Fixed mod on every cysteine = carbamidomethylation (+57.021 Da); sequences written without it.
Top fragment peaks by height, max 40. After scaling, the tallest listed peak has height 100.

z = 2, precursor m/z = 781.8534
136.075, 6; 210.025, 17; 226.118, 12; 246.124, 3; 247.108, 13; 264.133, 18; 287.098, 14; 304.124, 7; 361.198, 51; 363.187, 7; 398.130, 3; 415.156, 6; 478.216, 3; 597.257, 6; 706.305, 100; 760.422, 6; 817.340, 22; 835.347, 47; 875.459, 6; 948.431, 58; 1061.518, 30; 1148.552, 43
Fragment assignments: 363.187 is y3 | 478.216 is y4 | 706.305 is y6 | 835.347 is y7 | 948.431 is y8 | 1061.518 is y9 | 1148.552 is y10 | 287.098 is b3 | 415.156 is b4 | 817.340 is y7-H2O | 398.130 is b4-NH3 | 597.257 is b6-H2O
Candidate peptides:
1. DGNQSLIEPMDSEK (98%)
Modified residues: none | Molecular formula: C63H103N17O27S | Theoretical neutral mass: 1561.6930 Da | Cleavages seen: 8 of 13 | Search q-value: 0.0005 | Measured neutral mass: 1561.692 Da | Order taken from the database: D1-N3, P9-M10, S12-K14

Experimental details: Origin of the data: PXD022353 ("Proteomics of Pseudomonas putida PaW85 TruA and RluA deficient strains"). The biological material was derived from Pseudomonas putida KT2440. The sample: strain: PaW85 (KT2440 isogenic); material: whole cells; genotype: wild type; medium: M9 glucose + casamino acids; time: mid-log phase. Proteolysis: trypsin. MS/MS acquired on LTQ Orbitrap XL.